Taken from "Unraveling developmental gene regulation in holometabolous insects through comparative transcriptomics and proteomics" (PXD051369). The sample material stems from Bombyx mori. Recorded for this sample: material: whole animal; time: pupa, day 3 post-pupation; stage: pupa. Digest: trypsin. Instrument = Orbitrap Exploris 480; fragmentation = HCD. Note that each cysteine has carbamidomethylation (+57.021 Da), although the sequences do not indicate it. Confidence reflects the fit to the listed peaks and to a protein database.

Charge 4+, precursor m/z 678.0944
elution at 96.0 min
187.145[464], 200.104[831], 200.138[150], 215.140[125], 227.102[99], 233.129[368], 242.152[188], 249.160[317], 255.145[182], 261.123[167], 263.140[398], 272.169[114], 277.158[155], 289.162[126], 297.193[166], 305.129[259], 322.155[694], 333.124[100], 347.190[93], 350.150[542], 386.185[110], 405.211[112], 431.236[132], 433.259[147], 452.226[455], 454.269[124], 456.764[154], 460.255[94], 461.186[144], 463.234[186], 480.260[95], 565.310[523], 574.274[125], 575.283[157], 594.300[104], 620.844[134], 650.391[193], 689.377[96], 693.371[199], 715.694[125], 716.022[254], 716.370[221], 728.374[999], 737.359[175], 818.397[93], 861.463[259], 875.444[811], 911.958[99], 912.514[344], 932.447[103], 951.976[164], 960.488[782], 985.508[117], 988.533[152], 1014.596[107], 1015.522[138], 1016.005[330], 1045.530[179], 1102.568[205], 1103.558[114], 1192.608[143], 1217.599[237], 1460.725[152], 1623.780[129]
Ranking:
- AQWYLQPAKYDKDNLFYIYNR | high, 99%
Elemental formula: C129H181N31O34
Calculated mass: 2708.3387 Da
Bonds covered: 14 of 20
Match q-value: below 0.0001
Precursor neutral mass: 2708.348 Da
Peak labels:
b2 200.104
int. AK 200.138
int. LQ 242.152
y2 289.162
int. PAK 297.193
int. WY-CO 322.155
int. WY 350.150
b3 386.185
int. YLQ 405.211
y3 452.226
int. PAKY 460.255
int. WYL 463.234
y4 565.310
int. PAKYD 575.283
b17^3 715.694
b17^3 iso1 716.022
y5 728.374
y6 875.444
y14^2 911.958
y15-NH3^2 951.976
y15^2 960.488
y7 988.533
y16-H2O^2 1015.522
y16-NH3^2 1016.005
y8 1102.568
y9 1217.599
y11 1460.725
y12 1623.780